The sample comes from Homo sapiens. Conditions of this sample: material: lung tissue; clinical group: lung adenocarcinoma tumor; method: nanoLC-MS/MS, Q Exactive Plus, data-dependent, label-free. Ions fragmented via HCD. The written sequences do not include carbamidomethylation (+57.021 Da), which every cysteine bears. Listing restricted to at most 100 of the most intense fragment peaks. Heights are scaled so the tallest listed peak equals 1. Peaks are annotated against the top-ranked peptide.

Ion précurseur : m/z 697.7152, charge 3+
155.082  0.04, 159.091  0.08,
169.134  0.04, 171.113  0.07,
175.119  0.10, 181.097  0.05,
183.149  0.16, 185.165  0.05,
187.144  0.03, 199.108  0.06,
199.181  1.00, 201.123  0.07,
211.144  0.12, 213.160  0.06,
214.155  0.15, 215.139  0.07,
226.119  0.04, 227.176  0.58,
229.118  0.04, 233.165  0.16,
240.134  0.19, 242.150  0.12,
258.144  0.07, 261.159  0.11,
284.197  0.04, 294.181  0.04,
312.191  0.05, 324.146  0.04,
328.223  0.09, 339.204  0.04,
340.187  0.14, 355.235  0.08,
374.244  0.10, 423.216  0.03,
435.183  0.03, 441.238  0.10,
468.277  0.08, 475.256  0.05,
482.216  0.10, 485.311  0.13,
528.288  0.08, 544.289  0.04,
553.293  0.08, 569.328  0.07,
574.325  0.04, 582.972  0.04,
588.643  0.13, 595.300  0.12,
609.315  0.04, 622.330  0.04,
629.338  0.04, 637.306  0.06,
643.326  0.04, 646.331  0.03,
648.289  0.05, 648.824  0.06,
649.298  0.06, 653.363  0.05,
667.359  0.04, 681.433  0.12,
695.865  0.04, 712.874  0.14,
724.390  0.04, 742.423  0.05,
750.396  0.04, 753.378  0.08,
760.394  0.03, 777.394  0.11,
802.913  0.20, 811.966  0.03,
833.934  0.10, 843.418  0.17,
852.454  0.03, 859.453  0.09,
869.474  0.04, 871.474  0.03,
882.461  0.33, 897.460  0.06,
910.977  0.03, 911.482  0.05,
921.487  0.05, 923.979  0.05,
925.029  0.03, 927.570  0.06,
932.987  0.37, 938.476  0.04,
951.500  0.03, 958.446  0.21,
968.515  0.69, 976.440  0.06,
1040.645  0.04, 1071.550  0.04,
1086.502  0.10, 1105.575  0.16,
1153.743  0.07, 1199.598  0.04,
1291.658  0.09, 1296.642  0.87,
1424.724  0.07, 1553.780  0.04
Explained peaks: 171.11 internal TP-CO; 175.12 y1; 181.10 internal TP-H2O; 183.15 internal PL-CO; 187.14 internal IT-CO; 199.11 internal TP; 199.18 a2; 211.14 internal PL; 214.16 internal LQ-CO; 215.14 internal IT; 227.18 b2; 240.13 internal EK-H2O; 242.15 internal LQ; 258.14 internal EK; 294.18 internal ITP-H2O; 312.19 internal ITP; 328.22 b3; 339.20 internal PLQ; 340.19 internal PLE; 441.24 internal TPLE; 482.22 y3; 588.64 y14^3; 595.30 y4; 622.33 y15^3; 648.82 y10^2; 712.87 y11^2; 777.39 y12^2; 833.93 y13^2; 843.42 y6; 882.46 y14^2; 923.98 y15-H2O^2; 932.99 y15^2; 958.45 y7; 1086.50 y8; 1199.60 y9; 1296.64 y10; 1424.72 y11; 1553.78 y12
Candidates, best first:
* LITPLEKPLQN[+0.9840]FTLCFR, very high
Calculated mass: 2090.1234 Da | Precursor mass error: +0.2 ppm | Source protein: Serum amyloid P-component (APCS, P02743) | Location: 41-57 | Organism: Homo sapiens | Measured neutral mass: 2090.124 Da | Order taken from the database: F12-T13, C15-F16